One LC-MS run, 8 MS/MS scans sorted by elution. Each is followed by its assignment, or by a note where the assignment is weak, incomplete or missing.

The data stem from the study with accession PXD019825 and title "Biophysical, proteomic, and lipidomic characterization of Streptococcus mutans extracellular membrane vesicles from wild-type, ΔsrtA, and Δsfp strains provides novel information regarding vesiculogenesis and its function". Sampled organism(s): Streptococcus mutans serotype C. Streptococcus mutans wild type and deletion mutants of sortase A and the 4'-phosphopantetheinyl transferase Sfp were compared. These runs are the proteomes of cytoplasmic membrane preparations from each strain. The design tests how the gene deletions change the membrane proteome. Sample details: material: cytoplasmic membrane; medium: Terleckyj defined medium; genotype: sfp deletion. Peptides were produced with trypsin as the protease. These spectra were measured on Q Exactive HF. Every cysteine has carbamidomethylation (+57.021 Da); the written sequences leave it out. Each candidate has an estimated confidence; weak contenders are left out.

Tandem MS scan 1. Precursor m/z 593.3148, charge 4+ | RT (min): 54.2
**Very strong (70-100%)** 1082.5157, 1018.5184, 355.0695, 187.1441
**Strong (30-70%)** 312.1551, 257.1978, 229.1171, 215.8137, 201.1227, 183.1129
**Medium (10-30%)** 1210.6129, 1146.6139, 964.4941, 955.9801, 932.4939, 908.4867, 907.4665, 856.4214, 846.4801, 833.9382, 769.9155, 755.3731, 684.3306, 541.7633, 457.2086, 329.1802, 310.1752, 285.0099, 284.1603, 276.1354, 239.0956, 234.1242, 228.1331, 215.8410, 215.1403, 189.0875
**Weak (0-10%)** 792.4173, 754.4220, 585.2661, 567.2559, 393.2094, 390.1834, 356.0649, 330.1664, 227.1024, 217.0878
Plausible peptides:
1) IDTINFQTVKKPETAVQM(ox)YK: secure, 99%
Peak labels:
mz,ion
201.1227,a2
229.1171,b2
310.1752,y2
312.1551,b3-H2O
329.1802,int TIN
330.1664,b3
393.2094,y3-CH4SO
457.2086,y3
541.7633,y9++
567.2559,y4-H2O
585.2661,y4
684.3306,y5
755.3731,y6
769.9155,y13++
792.4173,y7-CH4SO
833.9382,y14++
856.4214,y7
907.4665,y15++
932.4939,y16-CH4SO++
955.9801,y16-NH3++
964.4941,y16++
1018.5184,y9-CH4SO
1082.5157,y9
1146.6139,y10-CH4SO
1210.6129,y10

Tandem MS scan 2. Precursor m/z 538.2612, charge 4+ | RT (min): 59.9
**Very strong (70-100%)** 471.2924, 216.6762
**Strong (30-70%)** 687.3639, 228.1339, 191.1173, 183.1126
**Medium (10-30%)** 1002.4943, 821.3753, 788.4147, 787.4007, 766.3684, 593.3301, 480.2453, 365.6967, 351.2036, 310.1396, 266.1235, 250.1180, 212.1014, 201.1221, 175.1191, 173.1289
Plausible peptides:
1) LNYDLHQYTSQGHIEGFK: probable, 90%
Peak labels:
mz,ion
228.1339,b2
351.2036,y3
365.6967,y6++
480.2453,y4
593.3301,y5
766.3684,y13++
787.4007,y7
1002.4943,y9

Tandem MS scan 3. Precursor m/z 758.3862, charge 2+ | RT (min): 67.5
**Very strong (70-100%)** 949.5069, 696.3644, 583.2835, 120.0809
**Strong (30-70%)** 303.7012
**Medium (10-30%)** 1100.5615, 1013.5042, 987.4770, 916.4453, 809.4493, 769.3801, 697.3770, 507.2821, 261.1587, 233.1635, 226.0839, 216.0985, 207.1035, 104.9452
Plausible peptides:
1) LFNQGM(ox)ILGTSYR: probable, 90%
Peak labels:
mz,ion
120.0809,Imm-F
233.1635,a2
261.1587,b2
583.2835,y5
696.3644,y6
809.4493,y7
949.5069,y9-CH4SO
1013.5042,y9

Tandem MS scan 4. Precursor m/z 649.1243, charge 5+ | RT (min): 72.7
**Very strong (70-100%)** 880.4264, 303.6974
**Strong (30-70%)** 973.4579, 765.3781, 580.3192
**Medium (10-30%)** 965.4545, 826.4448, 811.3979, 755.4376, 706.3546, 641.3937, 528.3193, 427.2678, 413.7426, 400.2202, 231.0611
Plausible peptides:
1) KGQITINAGDDAINATEWTTKDDADLSHLK: probable, 90%
Peak labels:
mz,ion
231.0611,int DD
400.2202,int GQIT
413.7426,b8++
427.2678,b4
528.3193,b5
641.3937,b6
706.3546,b14++
755.4376,b7
765.3781,y13++
880.4264,y15++

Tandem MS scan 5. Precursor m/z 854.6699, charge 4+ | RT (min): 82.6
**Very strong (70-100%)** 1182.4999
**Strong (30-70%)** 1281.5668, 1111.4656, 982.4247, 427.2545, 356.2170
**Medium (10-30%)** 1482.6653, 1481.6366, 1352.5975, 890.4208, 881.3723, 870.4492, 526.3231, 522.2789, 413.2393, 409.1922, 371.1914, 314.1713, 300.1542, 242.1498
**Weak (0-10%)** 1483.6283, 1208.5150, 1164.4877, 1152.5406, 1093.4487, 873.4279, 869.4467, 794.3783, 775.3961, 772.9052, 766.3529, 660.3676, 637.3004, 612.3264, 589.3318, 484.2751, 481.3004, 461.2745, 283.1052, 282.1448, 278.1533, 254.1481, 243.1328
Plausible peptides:
1) IQELQMTTQVGDNTHVVAIEGNFDDAQTNVK: probable, 90%
Peak labels:
mz,ion
242.1498,b2
371.1914,b3
461.2745,y4
484.2751,b4
589.3318,y5
612.3264,b5
660.3676,y6
775.3961,y7
794.3783,y29++++
890.4208,y8
Likely interfering peptide: LIEAVAETDEDLMMK (2+), giving y2 278.1533, b3 356.2170, y3 409.1922, b4 427.2545, y4 522.2789, b5 526.3231, y5 637.3004, y7 881.3723, y8 982.4247, y9 1111.4656, y10 1182.4999, y11 1281.5668

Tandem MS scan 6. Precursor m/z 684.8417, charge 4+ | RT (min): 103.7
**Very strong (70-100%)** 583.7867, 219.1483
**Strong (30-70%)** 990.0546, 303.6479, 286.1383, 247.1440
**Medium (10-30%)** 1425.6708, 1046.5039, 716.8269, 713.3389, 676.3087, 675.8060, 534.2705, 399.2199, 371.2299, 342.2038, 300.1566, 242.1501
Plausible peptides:
1) FVVGEIVEMVAHPDSDHLNICQVK: uncertain, 60%
2) other: uncertain, 40%
Peak labels:
mz,ion
219.1483,a2
247.1440,b2
286.1383,int VGE
300.1566,int GEI
342.2038,int EIV
534.2705,y4
713.3389,y12++
1046.5039,y18++
1425.6708,y12

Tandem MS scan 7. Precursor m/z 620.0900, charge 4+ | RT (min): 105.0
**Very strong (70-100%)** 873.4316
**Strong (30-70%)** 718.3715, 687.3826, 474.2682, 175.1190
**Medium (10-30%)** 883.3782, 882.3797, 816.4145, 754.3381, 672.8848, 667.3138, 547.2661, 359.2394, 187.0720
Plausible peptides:
1) HSVEVGKLAGLLASELGENVDLAR: probable, 90%
Peak labels:
mz,ion
175.1190,y1
187.0720,int GE
359.2394,y3
474.2682,y4
672.8848,b14-H2O++
687.3826,y6
816.4145,y7
873.4316,y8

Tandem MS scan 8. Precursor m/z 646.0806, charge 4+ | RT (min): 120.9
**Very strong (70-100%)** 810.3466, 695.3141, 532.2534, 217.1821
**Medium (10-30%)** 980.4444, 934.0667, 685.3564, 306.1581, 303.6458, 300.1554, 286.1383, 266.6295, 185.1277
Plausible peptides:
1) AIDAAGLDTAKGFLSGLGIDYPEMR: probable, 90%
Peak labels:
mz,ion
185.1277,b2
266.6295,y4++
286.1383,int GLD
300.1554,b3
306.1581,y2
532.2534,y4
695.3141,y5
810.3466,y6
980.4444,y8